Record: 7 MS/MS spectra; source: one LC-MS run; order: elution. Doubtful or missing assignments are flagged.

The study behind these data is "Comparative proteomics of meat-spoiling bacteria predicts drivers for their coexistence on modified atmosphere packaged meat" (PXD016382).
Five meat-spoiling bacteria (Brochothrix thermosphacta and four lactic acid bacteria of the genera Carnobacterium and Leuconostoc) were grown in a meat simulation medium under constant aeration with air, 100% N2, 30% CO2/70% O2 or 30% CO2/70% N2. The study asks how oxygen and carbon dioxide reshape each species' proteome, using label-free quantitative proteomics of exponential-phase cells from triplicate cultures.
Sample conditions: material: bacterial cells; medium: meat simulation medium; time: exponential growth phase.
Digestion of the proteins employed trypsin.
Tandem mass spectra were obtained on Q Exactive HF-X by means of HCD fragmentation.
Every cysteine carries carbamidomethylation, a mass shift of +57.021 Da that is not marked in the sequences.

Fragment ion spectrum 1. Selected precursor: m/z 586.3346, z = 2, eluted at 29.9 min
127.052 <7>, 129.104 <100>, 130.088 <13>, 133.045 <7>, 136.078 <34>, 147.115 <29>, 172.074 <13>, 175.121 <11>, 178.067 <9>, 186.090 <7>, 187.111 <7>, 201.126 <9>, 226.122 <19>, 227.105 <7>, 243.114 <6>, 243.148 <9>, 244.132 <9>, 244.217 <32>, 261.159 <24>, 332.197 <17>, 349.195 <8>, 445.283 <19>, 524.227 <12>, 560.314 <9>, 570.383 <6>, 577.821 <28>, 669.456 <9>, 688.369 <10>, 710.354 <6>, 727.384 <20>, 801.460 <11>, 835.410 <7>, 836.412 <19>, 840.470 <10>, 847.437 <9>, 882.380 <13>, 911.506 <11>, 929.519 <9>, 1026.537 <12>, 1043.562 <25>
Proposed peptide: KNQLQDIANK, 0.99
Explained intensity: 65%
Stretches of unproven order: none
Peak identities: 129.104 -> y1-H2O, 130.088 -> y1-NH3, 147.115 -> y1, 186.090 -> int(AN), 226.122 -> b2-NH3, 243.114 -> int(NQ), 243.148 -> b2, 244.132 -> y2-NH3, 261.159 -> y2, 332.197 -> y3, 445.283 -> y4, 560.314 -> y5, 577.821 -> prec-NH3 2+, 688.369 -> y6, 710.354 -> b6-NH3, 727.384 -> b6, 801.460 -> y7, 840.470 -> b7, 911.506 -> b8, 929.519 -> y8, 1026.537 -> y9-NH3, 1043.562 -> y9

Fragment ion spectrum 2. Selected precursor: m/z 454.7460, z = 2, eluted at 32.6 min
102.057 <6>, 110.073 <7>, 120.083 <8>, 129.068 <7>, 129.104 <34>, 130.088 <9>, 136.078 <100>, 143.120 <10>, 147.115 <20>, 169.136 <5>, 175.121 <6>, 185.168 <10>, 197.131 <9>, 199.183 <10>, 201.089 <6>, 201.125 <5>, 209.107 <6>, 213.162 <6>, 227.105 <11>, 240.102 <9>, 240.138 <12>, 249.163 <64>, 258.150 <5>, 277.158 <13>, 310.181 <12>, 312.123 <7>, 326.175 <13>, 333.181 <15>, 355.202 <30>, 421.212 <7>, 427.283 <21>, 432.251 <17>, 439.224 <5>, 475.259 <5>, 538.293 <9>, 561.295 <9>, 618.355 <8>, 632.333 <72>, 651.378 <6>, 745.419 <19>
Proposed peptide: YLAEVGEK, 0.99
Explained intensity: 61%
Stretches of unproven order: G6-E7
Peak identities: 102.057 -> E immonium, 129.104 -> y1-H2O, 130.088 -> y1-NH3, 136.078 -> Y immonium, 147.115 -> y1, 201.089 -> int(AE), 249.163 -> a2, 258.150 -> y2-H2O, 277.158 -> b2, 333.181 -> y3, 432.251 -> y4, 561.295 -> y5, 632.333 -> y6, 745.419 -> y7

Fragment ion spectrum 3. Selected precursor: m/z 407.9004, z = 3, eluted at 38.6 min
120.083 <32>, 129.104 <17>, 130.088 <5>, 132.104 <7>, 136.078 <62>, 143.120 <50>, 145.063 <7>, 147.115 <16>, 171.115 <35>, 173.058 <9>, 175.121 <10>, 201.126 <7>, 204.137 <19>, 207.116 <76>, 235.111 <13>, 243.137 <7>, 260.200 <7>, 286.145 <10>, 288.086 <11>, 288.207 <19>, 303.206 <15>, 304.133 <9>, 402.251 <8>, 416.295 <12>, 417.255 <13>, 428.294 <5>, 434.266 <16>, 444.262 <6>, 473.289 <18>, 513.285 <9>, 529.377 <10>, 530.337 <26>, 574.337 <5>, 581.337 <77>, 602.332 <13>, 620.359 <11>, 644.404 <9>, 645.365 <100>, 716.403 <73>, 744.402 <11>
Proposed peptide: RTSVSAFANIR, 0.90
Explained intensity: 15%
Stretches of unproven order: R1-V4, S5-A6
Peak identities: 120.083 -> F immonium, 175.121 -> y1, 288.207 -> y2, 402.251 -> y3, 444.262 -> b4, 473.289 -> y4, 513.285 -> b5-H2O, 574.337 -> a6, 602.332 -> b6, 620.359 -> y5
Likely interfering peptide: DGDLLVGK, 2+, precursor 408.73. Ions: 147.115 -> y1, 173.058 -> b2, 204.137 -> y2, 288.086 -> b3, 303.206 -> y3, 416.295 -> y4, 529.377 -> y5, 644.404 -> y6

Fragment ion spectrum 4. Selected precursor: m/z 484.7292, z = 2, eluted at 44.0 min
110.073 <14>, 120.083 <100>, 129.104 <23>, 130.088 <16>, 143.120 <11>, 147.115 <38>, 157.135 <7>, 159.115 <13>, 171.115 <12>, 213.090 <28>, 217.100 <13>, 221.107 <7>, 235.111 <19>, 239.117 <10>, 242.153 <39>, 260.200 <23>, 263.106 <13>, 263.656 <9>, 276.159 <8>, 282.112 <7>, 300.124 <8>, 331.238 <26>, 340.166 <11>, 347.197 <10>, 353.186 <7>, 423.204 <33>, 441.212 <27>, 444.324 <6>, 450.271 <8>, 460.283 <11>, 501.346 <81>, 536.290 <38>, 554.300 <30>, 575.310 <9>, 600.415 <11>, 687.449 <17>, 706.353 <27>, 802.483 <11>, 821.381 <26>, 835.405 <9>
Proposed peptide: FDMDLAEK, 0.99
Explained intensity: 37%
Stretches of unproven order: none
Peak identities: 120.083 -> F immonium, 129.104 -> y1-H2O, 130.088 -> y1-NH3, 147.115 -> y1, 235.111 -> a2, 263.106 -> b2, 276.159 -> y2, 347.197 -> y3, 460.283 -> y4, 575.310 -> y5, 706.353 -> y6, 821.381 -> y7
Likely interfering peptide: TTHTIPDSVGIALK, 3+, precursor 484.95. Ions: 260.200 -> y2, 331.238 -> y3, 340.166 -> b3, 441.212 -> b4, 444.324 -> y4, 501.346 -> y5, 554.300 -> b5, 600.415 -> y6, 687.449 -> y7, 802.483 -> y8

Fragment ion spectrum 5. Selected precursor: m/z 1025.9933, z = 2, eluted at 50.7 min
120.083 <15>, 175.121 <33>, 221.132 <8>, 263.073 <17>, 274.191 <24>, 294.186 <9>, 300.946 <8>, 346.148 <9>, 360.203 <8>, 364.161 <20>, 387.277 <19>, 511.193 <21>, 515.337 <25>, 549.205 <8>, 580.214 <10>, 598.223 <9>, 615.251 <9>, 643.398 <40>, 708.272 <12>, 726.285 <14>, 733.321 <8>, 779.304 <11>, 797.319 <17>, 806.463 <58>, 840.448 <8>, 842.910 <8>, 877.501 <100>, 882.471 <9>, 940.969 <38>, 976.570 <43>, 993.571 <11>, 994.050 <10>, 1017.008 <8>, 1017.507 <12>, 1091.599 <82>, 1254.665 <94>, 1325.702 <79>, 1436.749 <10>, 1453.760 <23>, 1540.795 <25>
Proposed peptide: FTDM[+15.9949]SQAYDVAYQQIVR, 0.99
Explained intensity: 81%
Stretches of unproven order: F1-M4
Peak identities: 120.083 -> F immonium, 175.121 -> y1, 221.132 -> a2, 263.073 -> int(DM[+15.9949]), 274.191 -> y2, 346.148 -> b3-H2O, 387.277 -> y3, 511.193 -> b4, 515.337 -> y4, 580.214 -> b5-H2O, 598.223 -> b5, 643.398 -> y5, 708.272 -> b6-H2O, 726.285 -> b6, 733.321 -> b7-CH4SO, 797.319 -> b7, 806.463 -> y6, 877.501 -> y7, 976.570 -> y8, 1091.599 -> y9, 1254.665 -> y10, 1325.702 -> y11, 1453.760 -> y12, 1540.795 -> y13

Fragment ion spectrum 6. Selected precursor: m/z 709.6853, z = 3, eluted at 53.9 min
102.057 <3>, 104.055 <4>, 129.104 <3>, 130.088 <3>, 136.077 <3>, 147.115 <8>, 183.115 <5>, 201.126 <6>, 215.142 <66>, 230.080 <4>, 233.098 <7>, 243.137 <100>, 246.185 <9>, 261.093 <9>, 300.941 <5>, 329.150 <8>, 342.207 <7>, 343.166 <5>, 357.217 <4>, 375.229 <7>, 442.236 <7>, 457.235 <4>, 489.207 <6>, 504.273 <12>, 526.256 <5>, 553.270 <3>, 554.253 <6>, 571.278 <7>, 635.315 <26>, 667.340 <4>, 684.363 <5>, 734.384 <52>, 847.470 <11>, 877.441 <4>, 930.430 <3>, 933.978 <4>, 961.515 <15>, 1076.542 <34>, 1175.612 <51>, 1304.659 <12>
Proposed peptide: MELDLFDETGKITEEQTK, 0.60
Peak identities: 102.057 -> E immonium, 104.055 -> M immonium, 129.104 -> y1-H2O, 130.088 -> y1-NH3, 147.115 -> y1, 233.098 -> a2, 261.093 -> b2, 489.207 -> b4, 877.441 -> y15 2+, 933.978 -> y16 2+
Likely interfering peptide: IEVDNIVMEEVK, 2+, precursor 709.37. Ions: 243.137 -> b2, 246.185 -> y2, 342.207 -> b3, 375.229 -> y3, 457.235 -> b4, 504.273 -> y4, 571.278 -> b5, 635.315 -> y5, 684.363 -> b6, 734.384 -> y6, 847.470 -> y7, 961.515 -> y8, 1076.542 -> y9, 1175.612 -> y10, 1304.659 -> y11

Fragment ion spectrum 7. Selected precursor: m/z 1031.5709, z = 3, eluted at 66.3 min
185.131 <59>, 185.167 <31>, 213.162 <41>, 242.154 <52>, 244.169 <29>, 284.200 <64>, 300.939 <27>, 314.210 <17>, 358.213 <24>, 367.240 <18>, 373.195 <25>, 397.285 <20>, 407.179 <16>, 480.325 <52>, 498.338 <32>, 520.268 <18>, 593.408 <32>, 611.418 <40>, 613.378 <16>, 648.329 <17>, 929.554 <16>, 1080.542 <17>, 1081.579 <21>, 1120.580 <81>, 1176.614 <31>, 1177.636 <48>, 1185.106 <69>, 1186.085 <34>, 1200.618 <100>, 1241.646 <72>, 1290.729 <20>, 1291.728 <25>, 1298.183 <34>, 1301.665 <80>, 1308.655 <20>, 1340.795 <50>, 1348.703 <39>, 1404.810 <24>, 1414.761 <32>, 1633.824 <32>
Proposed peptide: IAVLTLIEGTTDEEIAKDVAM[+15.9949]HIAAINPK, 0.90
Explained intensity: 51%
Stretches of unproven order: I1-A2, G9-I23, A24-I26, P28-K29
Peak identities: 185.131 -> b2, 185.167 -> int(VL-CO), 213.162 -> int(VL), 244.169 -> y2, 284.200 -> b3, 314.210 -> int(VLT), 358.213 -> y3, 397.285 -> b4, 480.325 -> b5-H2O, 498.338 -> b5, 593.408 -> b6-H2O, 611.418 -> b6, 613.378 -> y6, 1120.580 -> y21 2+, 1185.106 -> y22 2+, 1241.646 -> y23 2+, 1298.183 -> y24 2+, 1348.703 -> y25 2+